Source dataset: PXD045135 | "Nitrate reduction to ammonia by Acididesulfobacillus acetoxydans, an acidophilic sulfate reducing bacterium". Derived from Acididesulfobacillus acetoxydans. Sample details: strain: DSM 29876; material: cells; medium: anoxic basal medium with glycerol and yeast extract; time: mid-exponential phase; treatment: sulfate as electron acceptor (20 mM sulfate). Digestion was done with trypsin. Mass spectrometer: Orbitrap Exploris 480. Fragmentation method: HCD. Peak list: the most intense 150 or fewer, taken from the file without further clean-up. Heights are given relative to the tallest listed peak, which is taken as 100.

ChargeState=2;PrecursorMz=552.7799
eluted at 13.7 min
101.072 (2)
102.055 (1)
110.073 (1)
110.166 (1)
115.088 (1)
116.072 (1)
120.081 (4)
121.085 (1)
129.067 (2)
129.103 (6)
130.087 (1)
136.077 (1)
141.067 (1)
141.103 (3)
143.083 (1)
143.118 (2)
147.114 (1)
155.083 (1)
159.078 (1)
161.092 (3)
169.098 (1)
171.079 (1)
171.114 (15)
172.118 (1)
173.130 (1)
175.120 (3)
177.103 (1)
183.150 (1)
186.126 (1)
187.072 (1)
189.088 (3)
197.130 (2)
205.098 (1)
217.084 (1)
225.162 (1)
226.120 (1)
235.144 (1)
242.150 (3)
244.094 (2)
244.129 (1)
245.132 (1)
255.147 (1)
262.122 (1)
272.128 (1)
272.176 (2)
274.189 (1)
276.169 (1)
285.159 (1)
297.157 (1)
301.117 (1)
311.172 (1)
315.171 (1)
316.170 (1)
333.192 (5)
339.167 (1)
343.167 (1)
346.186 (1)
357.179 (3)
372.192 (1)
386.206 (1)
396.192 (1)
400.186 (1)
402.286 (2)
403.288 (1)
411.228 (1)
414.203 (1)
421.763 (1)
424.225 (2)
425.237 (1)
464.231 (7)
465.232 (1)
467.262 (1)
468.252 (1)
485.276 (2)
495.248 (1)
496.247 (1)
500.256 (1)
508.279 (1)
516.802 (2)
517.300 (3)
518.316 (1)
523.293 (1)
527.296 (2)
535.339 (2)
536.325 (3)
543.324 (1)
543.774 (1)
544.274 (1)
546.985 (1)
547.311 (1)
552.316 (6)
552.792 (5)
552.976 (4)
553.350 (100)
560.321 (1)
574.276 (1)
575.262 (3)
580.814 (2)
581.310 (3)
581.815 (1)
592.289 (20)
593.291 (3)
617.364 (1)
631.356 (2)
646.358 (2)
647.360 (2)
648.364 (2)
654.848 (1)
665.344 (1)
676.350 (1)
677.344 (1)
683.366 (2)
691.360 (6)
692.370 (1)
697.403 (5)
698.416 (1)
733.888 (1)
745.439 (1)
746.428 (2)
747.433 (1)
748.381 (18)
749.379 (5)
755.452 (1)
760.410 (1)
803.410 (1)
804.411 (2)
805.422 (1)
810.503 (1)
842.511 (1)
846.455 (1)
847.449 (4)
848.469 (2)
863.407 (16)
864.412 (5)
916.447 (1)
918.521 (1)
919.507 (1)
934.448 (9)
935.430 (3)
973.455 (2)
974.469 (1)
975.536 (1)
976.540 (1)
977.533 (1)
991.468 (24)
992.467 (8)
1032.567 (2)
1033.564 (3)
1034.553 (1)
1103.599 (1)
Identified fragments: {"175.120": "y_1 +R", "276.169": "y_2 +T", "333.192": "y_3 +G", "464.231": "y_4 +M", "592.289": "y_5 +Q", "691.360": "y_6 +V", "346.186": "y_6²⁺", "748.381": "y_7 +G", "863.407": "y_8 +D", "934.448": "y_9 +A", "991.468": "y_10 +G", "171.114": "b_2 +LG", "242.150": "b_3 +A", "357.179": "b_4 +D", "414.203": "b_5 +G", "574.276": "y_5-H2O", "575.262": "y_5-NH3", "973.455": "y_10-H2O", "339.167": "b_4-H2O", "396.192": "b_5-H2O", "143.118": "a_2", "386.206": "a_5", "543.774": "prec-H2O²⁺", "129.067": "internal-GA", "141.067": "internal-GT-H2O", "159.078": "internal-GT", "187.072": "internal-AD", "244.094": "internal-GAD", "272.128": "internal-DGV", "285.159": "internal-GVQ", "301.117": "internal-GADG", "400.186": "internal-DGVQ", "101.072": "imm. Q", "172.118": "b_2+i", "465.232": "y_4+i", "544.274": "prec-H2O²⁺+i", "593.291": "y_5+i", "692.370": "y_6+i", "749.379": "y_7+i", "864.412": "y_8+i", "992.467": "y_10+i"}
Proposed sequence: LGADGVQMGTR
Match probability: 0.99
Formula: C44H77N15O16S; Calculated mass: 1103.5393 Da; Precursor mass error: +5.3 ppm; Share of listed intensity explained: 41%; Cleavages seen: 10 of 10; From protein: Probable nitronate monooxygenase (DEACI_0866, A0A8S0Y437); Position in protein: 187-197; Order taken from the database: none